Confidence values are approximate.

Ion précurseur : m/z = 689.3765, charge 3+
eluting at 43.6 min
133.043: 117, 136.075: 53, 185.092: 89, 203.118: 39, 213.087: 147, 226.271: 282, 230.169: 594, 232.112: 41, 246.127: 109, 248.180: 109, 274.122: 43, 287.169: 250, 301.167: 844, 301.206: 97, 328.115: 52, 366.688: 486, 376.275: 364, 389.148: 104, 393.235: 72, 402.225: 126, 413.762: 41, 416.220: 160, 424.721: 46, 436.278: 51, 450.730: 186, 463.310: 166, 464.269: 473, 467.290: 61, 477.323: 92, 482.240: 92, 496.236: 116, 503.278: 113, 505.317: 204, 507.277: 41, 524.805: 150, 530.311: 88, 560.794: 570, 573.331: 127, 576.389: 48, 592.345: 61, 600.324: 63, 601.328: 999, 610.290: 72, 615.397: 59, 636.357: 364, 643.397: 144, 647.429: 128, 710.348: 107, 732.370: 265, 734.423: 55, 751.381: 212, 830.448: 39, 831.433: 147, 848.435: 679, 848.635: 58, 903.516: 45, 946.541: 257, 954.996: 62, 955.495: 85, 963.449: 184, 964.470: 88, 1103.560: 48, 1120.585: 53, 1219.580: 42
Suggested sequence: (+229.16)-YLLDRDDPSDALSK(+229.16)
Certainty: 99%
PTMs: a TMT 6/10/11-plex tag on the N-terminus and a TMT 6/10/11-plex tag on K14; Elemental formula: C85[13C]8H150N20[15N]2O30; Calculated monoisotopic mass: 2065.1097 Da; Cleavages seen: 8 of 13; Observed mass: 2065.108 Da
Assigned peaks: 136.08 imm. Y | 230.17 cleaved tag | 376.28 y(1) | 393.24 b(1) | 463.31 y(2) | 503.28 b(6) 2+ | 560.79 b(7) 2+ | 576.39 y(3) | 600.32 b(8)-H2O 2+ | 647.43 y(4) | 710.35 b(10) 2+ | 734.42 b(4) | 946.54 y(7) | 1103.56 b(7)-NH3 | 1120.59 b(7)

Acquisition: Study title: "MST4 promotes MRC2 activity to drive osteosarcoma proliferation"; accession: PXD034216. The sample is from Homo sapiens. Sample details: strain: SaOS-2; material: osteosarcoma cells; tmt mix: MST4 overexpression and empty vector control, three replicates each. Digest: trypsin. The measurements used Orbitrap Fusion as the mass spectrometer and HCD for fragmentation.